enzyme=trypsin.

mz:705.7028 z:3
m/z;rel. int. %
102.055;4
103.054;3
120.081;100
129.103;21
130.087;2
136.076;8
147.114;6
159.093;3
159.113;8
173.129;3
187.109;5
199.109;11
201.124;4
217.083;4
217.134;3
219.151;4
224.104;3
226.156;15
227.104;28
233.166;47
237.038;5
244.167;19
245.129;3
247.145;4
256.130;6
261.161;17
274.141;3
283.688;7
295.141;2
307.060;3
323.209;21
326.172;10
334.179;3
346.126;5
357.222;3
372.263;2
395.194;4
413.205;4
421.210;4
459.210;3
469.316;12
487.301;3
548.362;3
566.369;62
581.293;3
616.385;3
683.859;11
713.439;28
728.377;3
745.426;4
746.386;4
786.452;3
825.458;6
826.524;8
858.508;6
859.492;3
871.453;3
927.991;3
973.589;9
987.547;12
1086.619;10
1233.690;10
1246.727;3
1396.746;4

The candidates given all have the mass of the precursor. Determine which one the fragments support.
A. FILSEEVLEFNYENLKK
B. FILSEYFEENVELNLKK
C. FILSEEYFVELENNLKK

Option C. Number of matched b and y ions: 5 for A, 5 for B and 11 for C.

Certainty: almost certain, 99%
Annotation: imm. E = 102.055, imm. F = 120.081, y1-H2O = 129.103, y1-NH3 = 130.087, imm. Y = 136.076, y1 = 147.114, a2 = 233.166, b2 = 261.161, internal SEE = 346.126, internal LSEE = 459.210, y14+++ = 581.293, y5 = 616.385, y6 = 745.426, y7 = 858.508, y14++ = 871.453, y15++ = 927.991, y8 = 987.547, y9 = 1086.619, y10 = 1233.690, y11 = 1396.746